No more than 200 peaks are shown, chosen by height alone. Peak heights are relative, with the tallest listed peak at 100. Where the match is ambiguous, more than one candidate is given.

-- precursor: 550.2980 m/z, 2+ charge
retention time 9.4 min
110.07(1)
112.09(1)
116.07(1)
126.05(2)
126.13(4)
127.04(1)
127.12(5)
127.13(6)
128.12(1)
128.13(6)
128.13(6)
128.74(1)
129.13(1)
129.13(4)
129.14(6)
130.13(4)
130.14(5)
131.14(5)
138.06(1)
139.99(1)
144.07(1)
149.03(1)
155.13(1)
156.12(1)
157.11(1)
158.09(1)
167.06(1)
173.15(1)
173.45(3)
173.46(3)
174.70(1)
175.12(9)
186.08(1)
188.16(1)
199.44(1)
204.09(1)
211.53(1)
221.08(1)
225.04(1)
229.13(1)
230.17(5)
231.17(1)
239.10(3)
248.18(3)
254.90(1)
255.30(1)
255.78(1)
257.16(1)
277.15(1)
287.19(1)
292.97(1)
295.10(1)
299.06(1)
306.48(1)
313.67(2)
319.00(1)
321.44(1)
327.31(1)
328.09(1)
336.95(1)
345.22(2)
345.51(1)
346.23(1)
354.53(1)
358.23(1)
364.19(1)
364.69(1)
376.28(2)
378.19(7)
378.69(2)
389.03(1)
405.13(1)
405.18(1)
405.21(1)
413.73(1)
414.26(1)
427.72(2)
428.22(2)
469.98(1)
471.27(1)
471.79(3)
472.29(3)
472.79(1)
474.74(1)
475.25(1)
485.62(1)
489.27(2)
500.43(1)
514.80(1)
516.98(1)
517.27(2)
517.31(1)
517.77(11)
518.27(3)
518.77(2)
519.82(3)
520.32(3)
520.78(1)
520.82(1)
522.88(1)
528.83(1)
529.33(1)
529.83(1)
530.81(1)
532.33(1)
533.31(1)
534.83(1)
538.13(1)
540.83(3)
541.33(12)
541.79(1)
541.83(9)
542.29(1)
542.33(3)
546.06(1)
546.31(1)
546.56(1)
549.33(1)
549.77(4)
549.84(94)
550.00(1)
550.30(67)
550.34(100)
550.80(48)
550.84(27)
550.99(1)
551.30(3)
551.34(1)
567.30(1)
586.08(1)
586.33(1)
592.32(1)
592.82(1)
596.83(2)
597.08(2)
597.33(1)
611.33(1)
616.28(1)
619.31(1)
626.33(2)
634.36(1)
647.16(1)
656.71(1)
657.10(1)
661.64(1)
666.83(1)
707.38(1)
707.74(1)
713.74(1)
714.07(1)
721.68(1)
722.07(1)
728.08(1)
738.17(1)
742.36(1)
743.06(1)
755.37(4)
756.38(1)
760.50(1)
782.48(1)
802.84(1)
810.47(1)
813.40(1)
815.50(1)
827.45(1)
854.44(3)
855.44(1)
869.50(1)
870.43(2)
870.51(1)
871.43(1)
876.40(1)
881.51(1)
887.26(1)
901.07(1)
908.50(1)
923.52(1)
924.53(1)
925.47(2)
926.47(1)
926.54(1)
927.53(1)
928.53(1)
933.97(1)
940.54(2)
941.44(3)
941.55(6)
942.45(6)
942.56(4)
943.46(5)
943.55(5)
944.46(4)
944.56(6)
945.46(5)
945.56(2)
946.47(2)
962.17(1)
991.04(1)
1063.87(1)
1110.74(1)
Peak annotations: 175.12 (y1 +R) | 345.22 (y3 +VA) | 611.33 (y5 +HE) | 742.36 (y6 +M) | 813.40 (y7 +A) | 287.19 (b1 +[+229.1629]-G) | 358.23 (b2 +A) | 489.27 (b3 +M) | 626.33 (b4 +H) | 313.67 (b4^2) | 755.37 (b5 +E) | 378.19 (b5^2) | 854.44 (b6 +V) | 427.72 (b6^2) | 925.47 (b7 +A) | 157.11 (y1-H2O) | 158.09 (y1-NH3) | 229.13 (y2-NH3) | 541.79 (p-NH3^2) | 550.30 (p^2) | 110.07 (H immonium) | 112.09 (R-NH3 immonium) | 230.17 (intact tag) | 126.13 (tag reporter) | 127.12 (tag reporter) | 127.13 (tag reporter) | 128.12 (tag reporter) | 128.13 (tag reporter) | 128.13 (tag reporter) | 129.13 (tag reporter) | 129.13 (tag reporter) | 129.14 (tag reporter) | 130.13 (tag reporter) | 130.14 (tag reporter) | 131.14 (tag reporter) | 231.17 (intact tag 13C) | 346.23 (y3 13C) | 378.69 (b5^2 13C) | 428.22 (b6^2 13C) | 542.29 (p-NH3^2 13C) | 550.80 (p^2 13C) | 551.30 (p^2 13C2) | 756.38 (b5 13C) | 855.44 (b6 13C) | 926.47 (b7 13C)
Proposed peptide: [+229.1629]-GAMHEVAR [0.99]
Theoretical neutral mass: 1098.5807 Da | Precursor mass error: +0.7 ppm | Matched intensity: 35% | Backbone bonds with an ion: 7 of 7 | Protein: Zinc finger HIT domain-containing protein 2 (ZNHIT2, Q9UHR6) | Protein's organism: Homo sapiens | Neutral mass: 1098.581 Da

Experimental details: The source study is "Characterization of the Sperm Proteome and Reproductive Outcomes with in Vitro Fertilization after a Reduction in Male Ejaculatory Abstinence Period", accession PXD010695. The specimen is from Homo sapiens. Sample conditions: material: sperm from semen; clinical group: normal. Digest: trypsin. Note that the data were acquired on Orbitrap Fusion with HCD fragmentation.